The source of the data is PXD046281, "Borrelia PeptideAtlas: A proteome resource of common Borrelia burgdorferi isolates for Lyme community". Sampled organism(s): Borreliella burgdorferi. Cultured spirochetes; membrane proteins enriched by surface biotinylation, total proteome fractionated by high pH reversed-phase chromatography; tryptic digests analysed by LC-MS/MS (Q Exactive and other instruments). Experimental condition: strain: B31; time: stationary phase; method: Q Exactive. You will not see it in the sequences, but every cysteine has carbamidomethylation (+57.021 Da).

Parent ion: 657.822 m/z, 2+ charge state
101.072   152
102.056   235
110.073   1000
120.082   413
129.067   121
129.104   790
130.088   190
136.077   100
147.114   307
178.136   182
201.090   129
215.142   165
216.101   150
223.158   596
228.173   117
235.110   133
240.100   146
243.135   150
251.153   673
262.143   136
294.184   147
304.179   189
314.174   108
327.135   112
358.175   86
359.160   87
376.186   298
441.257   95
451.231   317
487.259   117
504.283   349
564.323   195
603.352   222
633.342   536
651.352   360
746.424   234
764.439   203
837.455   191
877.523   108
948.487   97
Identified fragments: y1 +K at 147.114 | y2 +N(+0.98) at 262.143 | y3 +N at 376.186 | y4 +K at 504.283 | y5 +F at 651.352 | b2 +SF at 235.110 | y1-18 at 129.104 | y1-17 at 130.088 | y3-18 at 358.175 | y3-17 at 359.160 | y4-17 at 487.259 | y8-17 at 948.487 | immonium F at 120.082
Peptide candidates:
#1 SFDLNSFKNN(+0.98)K (prob. 98%)
Modified residues: deamidation on N10
Molecular formula: C58H87N15O20